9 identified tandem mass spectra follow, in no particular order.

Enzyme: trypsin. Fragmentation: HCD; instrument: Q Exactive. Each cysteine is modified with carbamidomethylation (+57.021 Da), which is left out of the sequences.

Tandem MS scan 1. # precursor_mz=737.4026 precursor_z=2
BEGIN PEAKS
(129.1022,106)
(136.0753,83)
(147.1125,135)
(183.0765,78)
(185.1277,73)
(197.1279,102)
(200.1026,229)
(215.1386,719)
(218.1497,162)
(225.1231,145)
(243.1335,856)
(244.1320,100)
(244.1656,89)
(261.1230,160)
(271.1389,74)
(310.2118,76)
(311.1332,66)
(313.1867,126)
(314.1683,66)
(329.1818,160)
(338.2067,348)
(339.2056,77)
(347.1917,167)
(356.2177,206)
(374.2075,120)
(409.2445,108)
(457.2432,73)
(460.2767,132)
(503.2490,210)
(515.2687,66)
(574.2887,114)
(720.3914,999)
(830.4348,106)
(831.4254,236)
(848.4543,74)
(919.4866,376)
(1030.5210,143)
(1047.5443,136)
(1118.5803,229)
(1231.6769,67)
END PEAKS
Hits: {"ELLAQAQPYIEAK": 0.99}
Matched peaks:
720.3914 y6+
243.1335 b2+
215.1386 a2+
919.4866 y8+
338.2067 b3-H2O+
831.4254 y7-NH3+
1118.5803 y10+
200.1026 int(AQ)
503.2490 int(PYIE)
356.2177 b3+
347.1917 y3+
218.1497 y2+
329.1818 y3-H2O+
261.1230 int(PY)
225.1231 b2-H2O+
1030.5210 y9-NH3+
1047.5443 y9+
147.1125 y1+
460.2767 y4+
313.1867 int(LAQ)
374.2075 int(PYI)
574.2887 int(PYIEA)
409.2445 b4-H2O+
830.4348 y7-H2O+
129.1022 y1-H2O+
136.0753 immonium Y
848.4543 y7+
271.1389 int(AQA)
185.1277 int(LA)
1231.6769 y11+
314.1683 int(IEA)
515.2687 y9-H2O++

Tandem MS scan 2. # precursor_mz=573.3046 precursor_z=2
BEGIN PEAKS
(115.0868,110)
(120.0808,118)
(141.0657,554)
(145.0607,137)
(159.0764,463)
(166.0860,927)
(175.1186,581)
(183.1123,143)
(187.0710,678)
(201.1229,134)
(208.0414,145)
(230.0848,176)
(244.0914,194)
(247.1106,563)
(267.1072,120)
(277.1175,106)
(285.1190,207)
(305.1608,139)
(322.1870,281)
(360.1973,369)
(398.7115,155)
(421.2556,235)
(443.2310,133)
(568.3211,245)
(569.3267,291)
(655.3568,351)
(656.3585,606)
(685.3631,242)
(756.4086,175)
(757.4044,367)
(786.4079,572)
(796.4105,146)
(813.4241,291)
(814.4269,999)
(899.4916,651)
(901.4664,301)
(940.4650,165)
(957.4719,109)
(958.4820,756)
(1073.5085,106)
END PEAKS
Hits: {"VM[+15.9949]ITLPDNAR": 0.99}
Matched peaks:
899.4916 y8+
175.1186 y1+
786.4079 b7+
247.1106 b2+
360.1973 b3+
685.3631 y6+
183.1123 b2-CH4SO+
443.2310 b4-H2O+

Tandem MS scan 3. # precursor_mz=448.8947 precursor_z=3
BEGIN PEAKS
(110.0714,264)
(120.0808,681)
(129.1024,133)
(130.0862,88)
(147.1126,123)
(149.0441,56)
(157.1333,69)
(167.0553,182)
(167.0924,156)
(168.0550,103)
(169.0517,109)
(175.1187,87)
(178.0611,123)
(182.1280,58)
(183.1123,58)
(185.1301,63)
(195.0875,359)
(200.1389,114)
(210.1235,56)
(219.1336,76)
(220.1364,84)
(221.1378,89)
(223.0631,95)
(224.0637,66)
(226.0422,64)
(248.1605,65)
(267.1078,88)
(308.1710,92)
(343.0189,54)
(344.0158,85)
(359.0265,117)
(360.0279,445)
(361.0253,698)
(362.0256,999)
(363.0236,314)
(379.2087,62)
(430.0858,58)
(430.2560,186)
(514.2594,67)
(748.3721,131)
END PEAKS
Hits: {"GHLAAFSFHETK": 0.99}
Matched peaks:
120.0808 immonium F
195.0875 b2+
110.0714 immonium H
167.0924 a2+
129.1024 y1-H2O+
147.1126 y1+
308.1710 b3+
130.0862 y1-NH3+
514.2594 y4+
248.1605 y2+
379.2087 b4+

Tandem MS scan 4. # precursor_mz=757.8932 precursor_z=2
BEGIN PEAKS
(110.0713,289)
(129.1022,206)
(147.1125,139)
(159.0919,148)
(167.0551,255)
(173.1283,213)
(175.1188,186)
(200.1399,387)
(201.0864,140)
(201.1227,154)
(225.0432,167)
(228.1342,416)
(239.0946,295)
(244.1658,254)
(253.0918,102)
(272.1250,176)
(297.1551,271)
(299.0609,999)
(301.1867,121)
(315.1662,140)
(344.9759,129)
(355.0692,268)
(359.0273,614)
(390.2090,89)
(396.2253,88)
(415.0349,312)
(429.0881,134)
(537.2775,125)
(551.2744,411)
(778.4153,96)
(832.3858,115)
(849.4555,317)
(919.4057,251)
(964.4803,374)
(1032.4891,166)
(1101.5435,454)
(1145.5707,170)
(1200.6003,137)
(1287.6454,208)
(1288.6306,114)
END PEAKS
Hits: {"NLSVHDAQIFTNR": 0.99}
Matched peaks:
1101.5435 y9+
228.1342 b2+
551.2744 y9++
200.1399 a2+
964.4803 y8+
849.4555 y7+
110.0713 immonium H
297.1551 b3-H2O+
173.1283 int(LS-CO)
1287.6454 y11+
175.1188 y1+
201.1227 int(LS)
315.1662 b3+
1200.6003 y10+
537.2775 y4+
253.0918 int(HD)
778.4153 y6+
390.2090 y3+
396.2253 b4-H2O+

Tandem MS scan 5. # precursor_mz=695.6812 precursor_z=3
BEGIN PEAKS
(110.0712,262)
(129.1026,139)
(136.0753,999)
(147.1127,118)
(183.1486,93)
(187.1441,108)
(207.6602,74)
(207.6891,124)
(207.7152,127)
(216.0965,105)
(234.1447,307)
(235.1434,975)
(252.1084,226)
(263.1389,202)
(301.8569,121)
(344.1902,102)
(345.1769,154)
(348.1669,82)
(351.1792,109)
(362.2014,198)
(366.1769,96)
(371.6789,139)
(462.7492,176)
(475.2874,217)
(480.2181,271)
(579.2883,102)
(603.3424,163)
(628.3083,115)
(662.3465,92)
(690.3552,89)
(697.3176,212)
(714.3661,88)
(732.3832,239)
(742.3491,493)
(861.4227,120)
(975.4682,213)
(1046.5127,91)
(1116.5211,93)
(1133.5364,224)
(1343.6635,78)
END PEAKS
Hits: {"YVEVHNPLSANEEQLQSK": 0.99}
Matched peaks:
136.0753 immonium Y
235.1434 a2+
742.3491 b6+
234.1447 y2+
480.2181 int(EVHN)
110.0712 immonium H
732.3832 y6+
252.1084 int(HN)
1133.5364 y10+
475.2874 y4+
975.4682 y8+
263.1389 b2+
362.2014 y3+
603.3424 y5+
345.1769 y3-NH3+
129.1026 y1-H2O+
371.6789 b6++
861.4227 y7+
147.1127 y1+
628.3083 b5+
351.1792 int(VHN)
216.0965 int(QS)
344.1902 y3-H2O+
366.1769 int(EVH)
1116.5211 y10-NH3+
1046.5127 y9+
714.3661 y6-H2O+
348.1669 int(EVH-H2O)
1343.6635 y12+

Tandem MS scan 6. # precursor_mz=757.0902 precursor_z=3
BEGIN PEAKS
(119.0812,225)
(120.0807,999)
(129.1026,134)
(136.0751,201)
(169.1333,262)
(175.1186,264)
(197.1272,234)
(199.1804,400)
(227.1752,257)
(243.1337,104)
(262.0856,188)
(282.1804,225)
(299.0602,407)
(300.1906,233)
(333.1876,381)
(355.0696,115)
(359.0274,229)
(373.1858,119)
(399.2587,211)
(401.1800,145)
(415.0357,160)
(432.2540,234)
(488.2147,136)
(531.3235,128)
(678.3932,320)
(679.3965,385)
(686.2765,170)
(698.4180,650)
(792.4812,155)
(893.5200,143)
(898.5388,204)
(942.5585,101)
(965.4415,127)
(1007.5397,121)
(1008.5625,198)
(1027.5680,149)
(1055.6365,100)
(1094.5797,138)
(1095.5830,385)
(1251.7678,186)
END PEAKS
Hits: {"VSIVIPVYNEQESLPALLER": 0.90}
Matched peaks:
698.4180 y6+
175.1186 y1+
300.1906 b3+
282.1804 b3-H2O+
399.2587 b4+
898.5388 y8+
136.0751 immonium Y
1027.5680 y9+

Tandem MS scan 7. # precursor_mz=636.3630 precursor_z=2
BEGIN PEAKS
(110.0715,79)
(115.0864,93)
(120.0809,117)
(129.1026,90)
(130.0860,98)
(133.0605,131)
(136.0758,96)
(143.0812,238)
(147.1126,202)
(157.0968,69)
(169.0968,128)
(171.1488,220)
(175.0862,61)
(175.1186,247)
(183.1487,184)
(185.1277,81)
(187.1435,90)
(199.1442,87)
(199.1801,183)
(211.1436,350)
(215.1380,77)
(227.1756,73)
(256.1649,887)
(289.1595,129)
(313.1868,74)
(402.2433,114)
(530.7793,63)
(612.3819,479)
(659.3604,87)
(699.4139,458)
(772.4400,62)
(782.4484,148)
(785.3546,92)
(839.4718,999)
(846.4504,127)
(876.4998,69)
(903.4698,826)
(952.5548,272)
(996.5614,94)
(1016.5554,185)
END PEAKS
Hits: {"AALLGM[+15.9949]SPLLNR": 0.99}
Matched peaks:
839.4718 y8-CH4SO+
256.1649 b3+
903.4698 y8+
612.3819 y5+
699.4139 y6+
211.1436 int(PL)
952.5548 y9-CH4SO+
175.1186 y1+
143.0812 b2+
1016.5554 y9+
183.1487 int(PL-CO)
199.1801 int(LL-CO)
782.4484 y7-CH4SO+
289.1595 y2+
846.4504 y7+
402.2433 y3+
115.0864 a2+
185.1277 int(AL)
227.1756 int(LL)

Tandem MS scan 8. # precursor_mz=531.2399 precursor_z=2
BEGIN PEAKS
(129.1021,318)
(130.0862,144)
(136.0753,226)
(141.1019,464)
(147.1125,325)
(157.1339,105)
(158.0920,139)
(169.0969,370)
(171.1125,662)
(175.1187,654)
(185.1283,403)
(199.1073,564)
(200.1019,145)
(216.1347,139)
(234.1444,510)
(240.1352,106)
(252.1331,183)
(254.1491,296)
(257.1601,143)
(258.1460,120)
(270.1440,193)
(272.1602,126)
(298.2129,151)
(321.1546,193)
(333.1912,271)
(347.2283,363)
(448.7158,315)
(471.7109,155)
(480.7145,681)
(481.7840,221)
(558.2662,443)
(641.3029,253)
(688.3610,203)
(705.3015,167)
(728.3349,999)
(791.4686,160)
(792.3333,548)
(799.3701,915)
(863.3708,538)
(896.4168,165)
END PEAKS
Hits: {"TPASM[+15.9949]GYYR": 0.99}
Matched peaks:
728.3349 y6-CH4SO+
799.3701 y7-CH4SO+
480.7145 y8++
171.1125 a2+
175.1187 y1+
199.1073 b2+
792.3333 y6+
863.3708 y7+
141.1019 int(PA-CO)
558.2662 y4+
169.0969 int(PA)
448.7158 y8-CH4SO++
641.3029 y5-CH4SO+
136.0753 immonium Y
321.1546 y2-NH3+
270.1440 b3+
252.1331 b3-H2O+
705.3015 y5+
471.7109 y8-H2O++
158.0920 y1-NH3+

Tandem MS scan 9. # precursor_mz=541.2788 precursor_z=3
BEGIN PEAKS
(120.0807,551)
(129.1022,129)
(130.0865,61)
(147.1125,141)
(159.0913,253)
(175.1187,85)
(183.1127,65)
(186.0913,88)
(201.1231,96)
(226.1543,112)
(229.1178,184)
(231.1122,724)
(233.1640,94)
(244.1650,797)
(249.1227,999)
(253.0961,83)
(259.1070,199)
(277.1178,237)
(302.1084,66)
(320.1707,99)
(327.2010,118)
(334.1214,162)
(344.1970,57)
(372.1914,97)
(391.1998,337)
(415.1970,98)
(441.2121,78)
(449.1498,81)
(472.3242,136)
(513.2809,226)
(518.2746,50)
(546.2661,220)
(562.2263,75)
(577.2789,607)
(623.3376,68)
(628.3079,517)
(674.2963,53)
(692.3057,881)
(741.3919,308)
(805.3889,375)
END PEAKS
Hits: {"RYPEPENLSEFLK": 0.90}
Matched peaks:
120.0807 immonium F
546.2661 b4+
147.1125 y1+
129.1022 y1-H2O+
320.1707 b2+
623.3376 y5+
130.0865 y1-NH3+
518.2746 a4+